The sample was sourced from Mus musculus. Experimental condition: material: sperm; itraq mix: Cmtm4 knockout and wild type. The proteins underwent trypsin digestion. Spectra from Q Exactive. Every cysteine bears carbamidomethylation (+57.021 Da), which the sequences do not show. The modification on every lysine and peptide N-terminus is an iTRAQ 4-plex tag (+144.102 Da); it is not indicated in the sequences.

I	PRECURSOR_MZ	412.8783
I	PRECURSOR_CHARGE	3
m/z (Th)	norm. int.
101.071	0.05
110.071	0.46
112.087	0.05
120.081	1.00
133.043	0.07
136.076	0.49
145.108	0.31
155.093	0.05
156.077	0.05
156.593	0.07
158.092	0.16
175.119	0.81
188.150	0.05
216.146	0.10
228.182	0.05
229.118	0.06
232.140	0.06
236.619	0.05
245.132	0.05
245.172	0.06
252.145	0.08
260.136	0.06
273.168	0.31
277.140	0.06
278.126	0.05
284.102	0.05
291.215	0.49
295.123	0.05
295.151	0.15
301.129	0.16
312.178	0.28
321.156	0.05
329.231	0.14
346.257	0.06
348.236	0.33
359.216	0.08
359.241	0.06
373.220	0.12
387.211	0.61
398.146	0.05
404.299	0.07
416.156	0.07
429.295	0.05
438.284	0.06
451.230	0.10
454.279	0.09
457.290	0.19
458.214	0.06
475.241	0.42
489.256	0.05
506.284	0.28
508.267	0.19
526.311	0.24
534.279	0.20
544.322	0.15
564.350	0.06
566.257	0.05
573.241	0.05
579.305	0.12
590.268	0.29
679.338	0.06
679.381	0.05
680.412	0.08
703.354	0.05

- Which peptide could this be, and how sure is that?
  QNFLDYHR - very strong

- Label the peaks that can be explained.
  101.071 is immonium Q, 110.071 is immonium H, 112.087 is immonium R-NH3, 120.081 is immonium F, 136.076 is immonium Y, 145.108 is cleaved tag, 156.593 is y2++, 158.092 is y1-NH3, 175.119 is y1, 229.118 is int. LD, 245.172 is a1, 273.168 is b1, 295.151 is y2-NH3, 301.129 is int. YH, 312.178 is y2, 359.216 is a2, 387.211 is b2, 416.156 is int. DYH, 458.214 is y3-NH3, 475.241 is y3, 506.284 is a3, 534.279 is b3, 573.241 is y4-NH3, 590.268 is y4, 703.354 is y5

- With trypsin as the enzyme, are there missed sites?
  The peptide contains none.

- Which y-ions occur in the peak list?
  y1, y2, y3, y4 and y5.